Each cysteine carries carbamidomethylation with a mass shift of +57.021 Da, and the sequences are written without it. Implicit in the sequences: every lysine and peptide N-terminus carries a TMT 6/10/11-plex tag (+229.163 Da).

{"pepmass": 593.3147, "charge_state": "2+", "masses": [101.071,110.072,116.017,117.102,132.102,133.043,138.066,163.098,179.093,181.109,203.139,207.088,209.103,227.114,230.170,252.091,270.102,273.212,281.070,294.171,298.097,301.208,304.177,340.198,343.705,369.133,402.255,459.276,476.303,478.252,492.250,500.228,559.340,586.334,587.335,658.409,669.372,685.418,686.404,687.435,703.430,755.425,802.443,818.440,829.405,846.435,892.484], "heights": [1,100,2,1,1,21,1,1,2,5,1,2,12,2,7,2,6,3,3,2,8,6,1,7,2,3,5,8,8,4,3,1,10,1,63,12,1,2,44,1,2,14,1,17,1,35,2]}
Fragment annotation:
101.07 → imm(Q)
110.07 → imm(H)
132.10 → y(1)
133.04 → imm(C(cam))
181.11 → int HA-CO
203.14 → y(2)
209.10 → int HA
230.17 → cleaved tag
270.10 → int CH-CO
273.21 → a(1)
298.10 → int CH
301.21 → b(1)
340.20 → y(3)
369.13 → int CHA
402.26 → b(2)
459.28 → b(3)
492.25 → b(7)^2
500.23 → y(4)
559.34 → a(4)
587.34 → b(4)
658.41 → a(5)
669.37 → b(5)-NH3
686.40 → b(5)
818.44 → a(6)
829.41 → b(6)-NH3
846.44 → b(6)
Plausible peptides:
  ATGQVCHAL (confidence 0.99)
Chemical formula: C47[13C]4H85N14[15N]O15S; Calculated mass: 1184.6175 Da; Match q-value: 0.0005; Species: Homo sapiens; Observed mass: 1184.615 Da

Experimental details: Source organism: Homo sapiens. Conditions of this sample: material: lysate mix of HEK293, K-562, HepG2 cells and placenta; method: kinobeads pull-down, TMT labelled. Protein digestion was performed with trypsin.